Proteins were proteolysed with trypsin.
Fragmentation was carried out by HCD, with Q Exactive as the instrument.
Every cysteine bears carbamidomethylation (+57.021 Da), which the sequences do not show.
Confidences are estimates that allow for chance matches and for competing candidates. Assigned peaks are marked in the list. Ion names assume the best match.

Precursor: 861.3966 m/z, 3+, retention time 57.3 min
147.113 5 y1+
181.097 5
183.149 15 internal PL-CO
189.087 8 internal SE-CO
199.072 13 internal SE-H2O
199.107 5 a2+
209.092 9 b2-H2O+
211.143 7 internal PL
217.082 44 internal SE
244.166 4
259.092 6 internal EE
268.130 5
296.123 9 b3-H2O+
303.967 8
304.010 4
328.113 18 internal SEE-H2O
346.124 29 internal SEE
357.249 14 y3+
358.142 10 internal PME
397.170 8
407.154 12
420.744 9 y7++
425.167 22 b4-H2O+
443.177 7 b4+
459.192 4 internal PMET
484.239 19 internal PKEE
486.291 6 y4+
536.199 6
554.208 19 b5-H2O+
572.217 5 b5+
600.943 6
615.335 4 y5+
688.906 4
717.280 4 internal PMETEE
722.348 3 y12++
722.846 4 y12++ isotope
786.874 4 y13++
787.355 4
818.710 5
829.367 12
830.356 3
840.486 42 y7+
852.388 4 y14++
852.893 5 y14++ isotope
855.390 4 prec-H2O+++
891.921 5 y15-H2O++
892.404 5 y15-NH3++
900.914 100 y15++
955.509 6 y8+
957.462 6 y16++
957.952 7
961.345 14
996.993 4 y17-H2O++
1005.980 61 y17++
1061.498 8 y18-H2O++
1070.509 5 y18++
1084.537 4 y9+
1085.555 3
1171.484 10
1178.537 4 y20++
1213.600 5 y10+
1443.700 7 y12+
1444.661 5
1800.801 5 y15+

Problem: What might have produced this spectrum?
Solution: EPSEEPLPMETEEEDPKEEPIK
Confidence in the match: 0.99
Competing matches: none close

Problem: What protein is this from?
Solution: Transcription elongation regulator 1 (TCERG1, A0A3Q1NC33), residues 481 to 502.

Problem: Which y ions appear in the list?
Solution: y1, y3, y4, y5, y7, y8, y9, y10, y12, y13, y14, y15, y16, y17, y18 and y20.